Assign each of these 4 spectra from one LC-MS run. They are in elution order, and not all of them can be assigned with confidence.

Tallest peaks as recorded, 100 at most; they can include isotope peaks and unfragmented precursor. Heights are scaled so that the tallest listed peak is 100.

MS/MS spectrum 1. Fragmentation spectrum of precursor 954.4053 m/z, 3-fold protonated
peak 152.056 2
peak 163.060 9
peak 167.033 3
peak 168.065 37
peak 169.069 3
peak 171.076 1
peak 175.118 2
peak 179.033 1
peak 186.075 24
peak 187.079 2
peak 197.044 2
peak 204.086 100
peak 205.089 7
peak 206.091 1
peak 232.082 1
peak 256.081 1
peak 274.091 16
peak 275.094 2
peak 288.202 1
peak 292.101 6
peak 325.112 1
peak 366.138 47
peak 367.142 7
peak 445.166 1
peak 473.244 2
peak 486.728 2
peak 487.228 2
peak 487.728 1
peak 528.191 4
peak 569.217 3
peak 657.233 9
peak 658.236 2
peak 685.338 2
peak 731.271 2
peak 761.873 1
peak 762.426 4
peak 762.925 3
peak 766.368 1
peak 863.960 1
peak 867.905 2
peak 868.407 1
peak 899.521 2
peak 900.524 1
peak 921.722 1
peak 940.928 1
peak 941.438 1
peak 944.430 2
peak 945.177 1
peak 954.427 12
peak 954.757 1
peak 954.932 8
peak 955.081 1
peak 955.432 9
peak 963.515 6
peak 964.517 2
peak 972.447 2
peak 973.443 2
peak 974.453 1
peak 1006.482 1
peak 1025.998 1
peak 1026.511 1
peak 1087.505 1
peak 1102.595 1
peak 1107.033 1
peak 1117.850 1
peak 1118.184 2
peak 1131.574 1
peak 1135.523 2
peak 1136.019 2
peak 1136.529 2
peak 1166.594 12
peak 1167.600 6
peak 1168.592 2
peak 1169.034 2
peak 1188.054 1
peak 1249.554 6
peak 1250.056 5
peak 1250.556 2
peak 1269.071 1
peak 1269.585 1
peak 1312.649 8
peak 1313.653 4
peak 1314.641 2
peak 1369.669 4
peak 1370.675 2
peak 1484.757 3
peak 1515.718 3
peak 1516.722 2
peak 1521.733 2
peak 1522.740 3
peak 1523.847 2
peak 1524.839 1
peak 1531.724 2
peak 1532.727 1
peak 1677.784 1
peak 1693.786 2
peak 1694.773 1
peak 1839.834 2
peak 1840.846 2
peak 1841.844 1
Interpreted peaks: none
Best candidate: no peptide assigned

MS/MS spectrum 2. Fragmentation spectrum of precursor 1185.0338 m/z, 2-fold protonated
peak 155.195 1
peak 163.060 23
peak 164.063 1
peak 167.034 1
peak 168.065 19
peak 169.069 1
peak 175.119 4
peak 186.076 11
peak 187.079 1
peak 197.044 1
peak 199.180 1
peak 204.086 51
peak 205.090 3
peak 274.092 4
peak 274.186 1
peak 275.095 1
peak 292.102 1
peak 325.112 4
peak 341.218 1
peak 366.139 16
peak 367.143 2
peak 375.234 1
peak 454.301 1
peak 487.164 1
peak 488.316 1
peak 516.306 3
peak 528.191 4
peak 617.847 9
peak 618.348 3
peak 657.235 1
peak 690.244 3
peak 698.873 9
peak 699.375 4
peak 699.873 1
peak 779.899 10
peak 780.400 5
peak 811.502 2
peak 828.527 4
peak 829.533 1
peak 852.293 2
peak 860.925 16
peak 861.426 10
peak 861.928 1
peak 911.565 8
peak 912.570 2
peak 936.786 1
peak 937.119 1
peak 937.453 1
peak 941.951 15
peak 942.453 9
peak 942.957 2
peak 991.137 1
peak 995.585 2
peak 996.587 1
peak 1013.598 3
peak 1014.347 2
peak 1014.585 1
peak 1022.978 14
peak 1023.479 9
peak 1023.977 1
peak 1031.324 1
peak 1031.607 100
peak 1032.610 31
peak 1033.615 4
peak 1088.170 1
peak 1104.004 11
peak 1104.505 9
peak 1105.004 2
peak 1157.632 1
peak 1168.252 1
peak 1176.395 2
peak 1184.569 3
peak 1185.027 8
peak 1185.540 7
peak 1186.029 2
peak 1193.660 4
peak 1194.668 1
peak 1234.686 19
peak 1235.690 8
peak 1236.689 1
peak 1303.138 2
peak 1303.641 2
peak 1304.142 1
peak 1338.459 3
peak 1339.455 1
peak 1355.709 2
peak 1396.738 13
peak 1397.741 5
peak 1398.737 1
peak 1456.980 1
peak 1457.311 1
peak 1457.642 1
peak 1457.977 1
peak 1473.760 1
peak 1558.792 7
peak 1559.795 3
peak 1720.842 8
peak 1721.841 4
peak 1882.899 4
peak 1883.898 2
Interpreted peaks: none
Best candidate: no confident match

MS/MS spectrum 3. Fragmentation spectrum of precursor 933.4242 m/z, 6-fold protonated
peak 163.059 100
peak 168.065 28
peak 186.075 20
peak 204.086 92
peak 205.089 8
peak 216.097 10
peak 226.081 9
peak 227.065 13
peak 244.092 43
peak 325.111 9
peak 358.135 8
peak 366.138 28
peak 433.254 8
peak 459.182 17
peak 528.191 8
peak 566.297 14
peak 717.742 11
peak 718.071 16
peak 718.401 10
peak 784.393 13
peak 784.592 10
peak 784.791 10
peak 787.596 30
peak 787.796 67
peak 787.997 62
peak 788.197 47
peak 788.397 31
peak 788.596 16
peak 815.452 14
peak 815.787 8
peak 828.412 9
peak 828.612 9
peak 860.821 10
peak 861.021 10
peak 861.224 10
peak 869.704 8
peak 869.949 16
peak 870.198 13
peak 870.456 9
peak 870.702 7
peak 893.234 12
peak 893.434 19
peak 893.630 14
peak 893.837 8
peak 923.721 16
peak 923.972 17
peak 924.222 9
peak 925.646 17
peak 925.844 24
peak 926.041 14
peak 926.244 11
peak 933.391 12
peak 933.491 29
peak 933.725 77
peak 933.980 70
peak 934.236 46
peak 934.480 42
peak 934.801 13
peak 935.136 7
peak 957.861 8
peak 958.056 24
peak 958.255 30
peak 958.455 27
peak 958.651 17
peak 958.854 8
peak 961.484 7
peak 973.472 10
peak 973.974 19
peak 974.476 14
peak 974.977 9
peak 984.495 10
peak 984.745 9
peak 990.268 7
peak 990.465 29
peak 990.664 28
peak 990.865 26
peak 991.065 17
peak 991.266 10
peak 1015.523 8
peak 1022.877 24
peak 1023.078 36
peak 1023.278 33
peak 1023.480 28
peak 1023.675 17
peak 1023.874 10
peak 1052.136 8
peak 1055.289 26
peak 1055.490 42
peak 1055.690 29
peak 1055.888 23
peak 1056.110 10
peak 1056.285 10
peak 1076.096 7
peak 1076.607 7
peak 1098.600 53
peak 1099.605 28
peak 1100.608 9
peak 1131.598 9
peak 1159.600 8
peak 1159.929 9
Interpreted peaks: y6 815.452, y9 1098.600, b2 244.092, b3 358.135, b4 459.182, b2-H2O 226.081, b2-NH3 227.065, a2 216.097, oxonium HexNAc-2H2O 168.065, oxonium HexNAc-H2O 186.075, oxonium HexNAc 204.086, oxonium HexHexNAc 366.138, oxonium Hex2HexNAc 528.191, Y1^5 787.596, internal-PVVH 433.254, oxonium HexNAc M+1 205.089, Y1^5 M+1 787.796, Y1^5 M+2 787.997, Y1^5 M+3 788.197, y9 M+1 1099.605, y9 M+2 1100.608
Best candidate: DQNTPVVHPPPTPGSC(+57.02)GHGGVVN(+1864.63)ISKPSVVQLNWR (90%)
Monoisotopic mass: 5594.5140 Da
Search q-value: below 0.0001
Residues whose order the peaks leave open: D1-Q2, P5-K26, P27-V29, V30-R35

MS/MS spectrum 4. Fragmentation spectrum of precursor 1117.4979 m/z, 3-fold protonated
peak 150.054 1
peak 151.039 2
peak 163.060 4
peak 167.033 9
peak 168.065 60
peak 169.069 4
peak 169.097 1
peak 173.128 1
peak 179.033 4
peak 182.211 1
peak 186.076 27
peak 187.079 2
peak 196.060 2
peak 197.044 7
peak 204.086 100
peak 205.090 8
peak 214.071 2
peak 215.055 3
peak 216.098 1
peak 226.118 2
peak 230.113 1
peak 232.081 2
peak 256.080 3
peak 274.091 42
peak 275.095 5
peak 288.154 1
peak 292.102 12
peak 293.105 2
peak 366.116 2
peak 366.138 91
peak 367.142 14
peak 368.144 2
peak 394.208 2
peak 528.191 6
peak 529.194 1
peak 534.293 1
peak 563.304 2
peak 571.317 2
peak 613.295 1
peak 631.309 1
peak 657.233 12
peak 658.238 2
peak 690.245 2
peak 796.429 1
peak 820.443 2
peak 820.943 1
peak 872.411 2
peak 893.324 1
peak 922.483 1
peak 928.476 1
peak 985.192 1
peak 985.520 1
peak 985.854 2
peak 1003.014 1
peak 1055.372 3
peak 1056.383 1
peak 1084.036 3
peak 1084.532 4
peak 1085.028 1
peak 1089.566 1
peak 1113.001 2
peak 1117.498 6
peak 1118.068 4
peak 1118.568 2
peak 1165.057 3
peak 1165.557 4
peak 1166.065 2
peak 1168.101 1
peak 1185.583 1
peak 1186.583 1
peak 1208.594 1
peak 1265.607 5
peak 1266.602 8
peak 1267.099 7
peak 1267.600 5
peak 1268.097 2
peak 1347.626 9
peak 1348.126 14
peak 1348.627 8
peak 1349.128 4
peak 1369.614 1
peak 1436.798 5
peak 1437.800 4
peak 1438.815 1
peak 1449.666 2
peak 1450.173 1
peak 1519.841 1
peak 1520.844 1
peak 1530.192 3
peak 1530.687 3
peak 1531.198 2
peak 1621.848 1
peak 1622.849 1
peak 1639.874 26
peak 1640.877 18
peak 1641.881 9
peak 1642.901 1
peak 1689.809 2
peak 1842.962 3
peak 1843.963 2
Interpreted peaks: y5 563.304, b5 534.293, oxonium HexNAc-2H2O 168.065, oxonium HexNAc-H2O 186.076, oxonium HexNAc 204.086, oxonium NeuAc-H2O 274.091, oxonium NeuAc 292.102, oxonium HexHexNAc 366.138, oxonium Hex2HexNAc 528.191, oxonium HexHexNAcNeuAc 657.233, Y1++ 820.443, Y3++ 1003.014, Y4++ 1084.036, Y5++ 1165.057, Y0 1436.798, Y1 1639.874, Y2 1842.962, parent+++ 1117.498, oxonium HexNAc-2H2O M+1 169.069, oxonium HexNAc-H2O M+1 187.079, oxonium HexNAc M+1 205.090, oxonium NeuAc-H2O M+1 275.095, oxonium NeuAc M+1 293.105, oxonium HexHexNAc M+1 367.142, oxonium HexHexNAc M+2 368.144, oxonium Hex2HexNAc M+1 529.194, oxonium HexHexNAcNeuAc M+1 658.238, Y1++ M+1 820.943, Y4++ M+1 1084.532, Y4++ M+2 1085.028, Y5++ M+1 1165.557, Y5++ M+2 1166.065, Y0 M+1 1437.800, Y0 M+2 1438.815, Y1 M+1 1640.877, Y1 M+2 1641.881, Y2 M+1 1843.963
Best candidate: IYSGILN(+1913.68)LSDITK (90%)
Monoisotopic mass: 3349.4693 Da
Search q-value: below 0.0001
Residues whose order the peaks leave open: I1-I5, L6-L8, S9-K13

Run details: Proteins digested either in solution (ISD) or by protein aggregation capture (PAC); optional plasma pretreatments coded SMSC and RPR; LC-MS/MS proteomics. The digestion used trypsin. Fragmentation method: HCD.